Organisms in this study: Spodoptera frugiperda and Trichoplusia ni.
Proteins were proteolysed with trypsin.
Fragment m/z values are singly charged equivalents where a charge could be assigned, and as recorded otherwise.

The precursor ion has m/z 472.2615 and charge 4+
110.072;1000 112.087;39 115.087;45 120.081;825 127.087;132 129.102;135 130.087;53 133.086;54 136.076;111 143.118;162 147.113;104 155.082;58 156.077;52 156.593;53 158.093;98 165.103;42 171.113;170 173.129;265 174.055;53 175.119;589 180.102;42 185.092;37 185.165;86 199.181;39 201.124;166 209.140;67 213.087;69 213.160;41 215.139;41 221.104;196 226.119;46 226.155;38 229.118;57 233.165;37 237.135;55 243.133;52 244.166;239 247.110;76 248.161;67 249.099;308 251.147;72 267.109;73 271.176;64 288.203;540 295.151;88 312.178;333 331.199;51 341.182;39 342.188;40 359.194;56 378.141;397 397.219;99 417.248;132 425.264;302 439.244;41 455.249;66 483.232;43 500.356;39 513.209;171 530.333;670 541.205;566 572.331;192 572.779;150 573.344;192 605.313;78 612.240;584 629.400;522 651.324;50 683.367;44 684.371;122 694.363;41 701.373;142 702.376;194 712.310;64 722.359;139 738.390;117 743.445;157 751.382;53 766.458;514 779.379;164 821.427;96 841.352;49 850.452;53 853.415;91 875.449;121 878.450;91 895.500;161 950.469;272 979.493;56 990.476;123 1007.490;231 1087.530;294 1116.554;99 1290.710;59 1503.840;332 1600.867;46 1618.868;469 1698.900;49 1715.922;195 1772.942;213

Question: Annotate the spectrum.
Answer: 110.072 [immonium H]; 112.087 [immonium R-NH3]; 143.118 [a2]; 158.093 [y1-NH3]; 171.113 [b2]; 175.119 [y1]; 271.176 [y2-NH3]; 288.203 [y2]; 417.248 [y3]; 439.244 [y7-H2O^2+]; 530.333 [y4]; 629.400 [y5]; 651.324 [internal PDGRPQ]; 766.458 [y6]; 821.427 [b8]; 895.500 [y7]; 1290.710 [y11]; 1503.840 [y13]; 1600.867 [y14-H2O]; 1618.868 [y14]; 1698.900 [y15-NH3]; 1715.922 [y15]; 1772.942 [y16]

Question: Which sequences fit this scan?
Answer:
#1 IGPDGRPQAVEHVLELR (prob. 99%)